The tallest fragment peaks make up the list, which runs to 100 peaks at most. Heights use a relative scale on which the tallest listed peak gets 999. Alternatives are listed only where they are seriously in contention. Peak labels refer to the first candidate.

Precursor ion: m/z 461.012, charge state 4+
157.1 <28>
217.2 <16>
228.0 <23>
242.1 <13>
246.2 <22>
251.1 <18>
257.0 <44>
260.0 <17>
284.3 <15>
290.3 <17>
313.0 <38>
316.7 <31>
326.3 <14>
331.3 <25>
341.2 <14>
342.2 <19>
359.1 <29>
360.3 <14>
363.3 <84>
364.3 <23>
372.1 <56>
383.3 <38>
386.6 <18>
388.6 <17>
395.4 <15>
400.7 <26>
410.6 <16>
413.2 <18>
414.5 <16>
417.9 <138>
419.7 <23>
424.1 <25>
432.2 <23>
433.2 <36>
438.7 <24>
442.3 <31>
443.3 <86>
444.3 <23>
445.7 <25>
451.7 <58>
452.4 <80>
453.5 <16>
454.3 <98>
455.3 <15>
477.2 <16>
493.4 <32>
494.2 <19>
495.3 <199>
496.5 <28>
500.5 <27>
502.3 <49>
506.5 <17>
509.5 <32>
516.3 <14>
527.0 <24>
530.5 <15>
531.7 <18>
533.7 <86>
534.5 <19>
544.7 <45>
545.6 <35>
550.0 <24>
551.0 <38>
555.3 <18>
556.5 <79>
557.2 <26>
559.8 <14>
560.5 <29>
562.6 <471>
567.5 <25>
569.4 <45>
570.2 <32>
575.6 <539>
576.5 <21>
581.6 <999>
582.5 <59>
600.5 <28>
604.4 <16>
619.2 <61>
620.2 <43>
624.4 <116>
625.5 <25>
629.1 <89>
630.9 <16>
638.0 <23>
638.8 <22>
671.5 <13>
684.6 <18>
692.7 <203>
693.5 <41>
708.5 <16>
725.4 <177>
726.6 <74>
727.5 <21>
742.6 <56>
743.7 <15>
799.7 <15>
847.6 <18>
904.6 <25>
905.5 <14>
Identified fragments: y2 +VK (246.2), y3 +H (383.3), y4 +A (454.3), y5 +I (567.5), y6 +G (624.4), y7 +T (725.4), y7^2 (363.3), y12^2 (692.7), y13^3 +V (495.3), y14^3 +D (533.7), y15^3 +S (562.6), y16^3 +G (581.6), b2 +VG (157.1), b4 +SD (359.1), y16-18^3 (575.6), b12-18^2 (629.1), y4 isotope (455.3), y6 isotope (625.5), y7 isotope (726.6)
Rank 1: VGSDVFERLITGIAHVK, confident
Mods: none
Elemental formula: C83H137N23O24
Calculated mass: 1840.0207 Da
Matched intensity: 59%
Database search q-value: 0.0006
Measured neutral mass: 1840.019 Da
Order not fixed by the main ion series: F6-I10, V16-K17

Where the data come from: This one is from Bacillus subtilis subsp. subtilis str. 168. Cleaved with trypsin. Fragmentation: CID. MS2 resolution: low (0.5 m/z tolerance).